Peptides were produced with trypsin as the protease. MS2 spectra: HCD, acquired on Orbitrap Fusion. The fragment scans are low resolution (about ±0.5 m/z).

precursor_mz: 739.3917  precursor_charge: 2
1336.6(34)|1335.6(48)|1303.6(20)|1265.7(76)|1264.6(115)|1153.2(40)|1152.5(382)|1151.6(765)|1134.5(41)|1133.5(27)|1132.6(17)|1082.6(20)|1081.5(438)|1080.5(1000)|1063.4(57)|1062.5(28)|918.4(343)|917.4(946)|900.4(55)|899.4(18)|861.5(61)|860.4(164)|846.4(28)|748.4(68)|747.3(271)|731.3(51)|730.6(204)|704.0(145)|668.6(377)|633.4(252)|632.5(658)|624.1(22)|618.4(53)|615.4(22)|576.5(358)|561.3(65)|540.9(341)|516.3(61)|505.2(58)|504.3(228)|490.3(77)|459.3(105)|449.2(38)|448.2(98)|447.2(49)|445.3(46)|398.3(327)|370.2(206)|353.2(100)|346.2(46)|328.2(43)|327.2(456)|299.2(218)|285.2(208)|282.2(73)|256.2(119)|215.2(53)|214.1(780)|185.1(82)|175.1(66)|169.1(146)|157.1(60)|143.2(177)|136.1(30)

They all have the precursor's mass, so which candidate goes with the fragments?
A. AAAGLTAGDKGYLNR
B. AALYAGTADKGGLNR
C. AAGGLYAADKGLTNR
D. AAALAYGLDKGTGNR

D, i.e. AAALAYGLDKGTGNR. The b and y ion matches total 9 for A, 10 for B, 9 for C and 28 for D.

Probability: 99%
Peak labels:
m/z 175.1: y1
m/z 346.2: y3
m/z 447.2: y4
m/z 504.3: y5
m/z 747.3: y7
m/z 860.4: y8
m/z 917.4: y9
m/z 459.3: y9++
m/z 1080.5: y10
m/z 540.9: y10++
m/z 1151.6: y11
m/z 576.5: y11++
m/z 1264.6: y12
m/z 1335.6: y13
m/z 668.6: y13++
m/z 704.0: y14++
m/z 143.2: b2
m/z 214.1: b3
m/z 327.2: b4
m/z 398.3: b5
m/z 561.3: b6
m/z 618.4: b7
m/z 846.4: b9
m/z 516.3: b11++
m/z 1132.6: b12
m/z 1303.6: b14
m/z 157.1: y1-H2O
m/z 615.4: y6-NH3
m/z 899.4: y9-H2O
m/z 900.4: y9-NH3
m/z 1062.5: y10-H2O
m/z 1063.4: y10-NH3
m/z 1133.5: y11-H2O
m/z 1134.5: y11-NH3
m/z 299.2: a4
m/z 370.2: a5
m/z 730.6: p-H2O++
m/z 136.1: imm(Y)
m/z 505.2: y5 13C
m/z 748.4: y7 13C
m/z 861.5: y8 13C
m/z 918.4: y9 13C
m/z 1081.5: y10 13C
m/z 1152.5: y11 13C
m/z 1265.7: y12 13C
m/z 1336.6: y13 13C